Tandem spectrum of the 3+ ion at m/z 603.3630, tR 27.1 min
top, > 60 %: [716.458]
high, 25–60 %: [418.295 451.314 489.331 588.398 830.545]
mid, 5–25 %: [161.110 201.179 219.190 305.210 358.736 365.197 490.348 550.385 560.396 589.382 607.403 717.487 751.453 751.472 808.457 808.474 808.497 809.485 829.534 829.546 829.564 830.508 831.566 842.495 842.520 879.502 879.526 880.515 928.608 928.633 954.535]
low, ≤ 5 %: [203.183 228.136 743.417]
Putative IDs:
1. [iTRAQ8plex]-LAVQLVAGGSGVK[iTRAQ8plex] via the M+1 peak (0.90)
Mods: an iTRAQ 8-plex tag on the N-terminus and an iTRAQ 8-plex tag on K13
Elemental formula: C67[13C]14H143N21[15N]2O22
Calculated monoisotopic mass: 1806.1188 Da
Bond coverage: 11 of 12
Precursor neutral mass: 1807.067 Da (M+1 peak)
Order not fixed by the main ion series: G9-S10
Fragment assignments: 228.136 [internal-VQ]; 305.210 [tag ion]; 418.295 [b1]; 451.314 [y1]; 489.331 [b2]; 550.385 [y2]; 560.396 [a3]; 588.398 [b3]; 607.403 [y3]; 716.458 [b4]; 751.453 [y5]; 808.474 [y6]; 809.485 [y6 13C]; 829.546 [b5]; 830.545 [b5 13C]; 879.526 [y7]; 880.515 [y7 13C]; 928.608 [b6]

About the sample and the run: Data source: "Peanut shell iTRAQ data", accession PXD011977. In terms of species, the sample is from Arachis hypogaea. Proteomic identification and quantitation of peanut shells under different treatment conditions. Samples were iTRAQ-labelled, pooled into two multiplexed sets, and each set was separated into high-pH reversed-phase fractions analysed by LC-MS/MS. Conditions of this sample: run type: fraction series; material: shell; extract: high-pH reversed-phase peptide fraction; itraq channels: mixed treatment conditions. Digestion: trypsin. Acquisition instrument: TripleTOF 5600.